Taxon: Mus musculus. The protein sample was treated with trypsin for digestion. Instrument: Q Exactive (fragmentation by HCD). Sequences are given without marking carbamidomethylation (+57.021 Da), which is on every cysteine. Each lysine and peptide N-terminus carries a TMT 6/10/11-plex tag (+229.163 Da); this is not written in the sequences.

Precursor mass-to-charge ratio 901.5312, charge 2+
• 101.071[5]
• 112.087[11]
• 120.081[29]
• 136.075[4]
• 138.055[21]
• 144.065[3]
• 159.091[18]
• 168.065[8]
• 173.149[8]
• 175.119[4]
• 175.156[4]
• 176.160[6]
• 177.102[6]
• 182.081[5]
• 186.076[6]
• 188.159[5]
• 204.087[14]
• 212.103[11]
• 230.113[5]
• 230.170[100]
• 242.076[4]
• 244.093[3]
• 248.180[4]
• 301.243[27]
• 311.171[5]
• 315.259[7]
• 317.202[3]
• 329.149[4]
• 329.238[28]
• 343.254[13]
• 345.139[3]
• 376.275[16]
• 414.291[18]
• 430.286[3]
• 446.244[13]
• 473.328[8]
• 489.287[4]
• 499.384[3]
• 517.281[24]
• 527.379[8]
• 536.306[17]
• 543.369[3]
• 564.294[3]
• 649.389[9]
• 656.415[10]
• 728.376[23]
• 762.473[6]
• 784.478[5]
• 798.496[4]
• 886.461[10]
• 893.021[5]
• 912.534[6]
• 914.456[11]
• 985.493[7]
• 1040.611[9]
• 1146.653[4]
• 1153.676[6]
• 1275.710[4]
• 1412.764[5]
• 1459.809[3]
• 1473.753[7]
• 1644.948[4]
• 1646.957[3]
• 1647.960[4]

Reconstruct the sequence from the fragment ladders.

For the precursor at m/z 901.5312 in charge state 2+, the neutral mass is 1801.048 Da.

The y series is read from the C-terminus and starts from water plus a proton (19.018):
y1 376.275: +357.257 = K(+229.16)
y2 536.306: +160.031 = C(+57.02)
y3 649.389: +113.083 = L/I
y4 762.473: +113.084 = L/I
y(n) 1146.653: +384.180 = a gap, not read here
y(n) 1459.809: +313.156 = a gap, not read here
How far from the last y ion to MH+? 342.25 = L/I with the terminal +229.16

For the b series, read from the N-terminus and start from a proton (1.007):
b1 343.254: +342.247 = L/I with the terminal +229.16
b2 414.291: +71.037 = A
b3 527.379: +113.088 = L/I
b4 656.415: +129.036 = E
b5 784.478: +128.063 = Q
b6 912.534: +128.056 = Q
b8 1153.676: +241.142 = possibly L/I + Q
From the last b ion to the whole peptide (MH+ - H2O): 630.37 = a gap, not read here

Across the two ladders, b 912.534 to the complement of y 762.473: 128.06 = Q

LALEQQQLICK matches; calculated mass 1801.054 Da. The mass differences alone cannot distinguish L from I.

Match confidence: high
Assigned peaks: imm(Q) 101.071; whole tag 230.170; a1+ 315.259; b1+ 343.254; y1+ 376.275; b2+ 414.291; a3+ 499.384; b3+ 527.379; y2+ 536.306; y3+ 649.389; b4+ 656.415; y4+ 762.473; b5+ 784.478; precursor-NH3++ 893.021; b6+ 912.534; y7+ 1146.653; b8+ 1153.676; y10+ 1459.809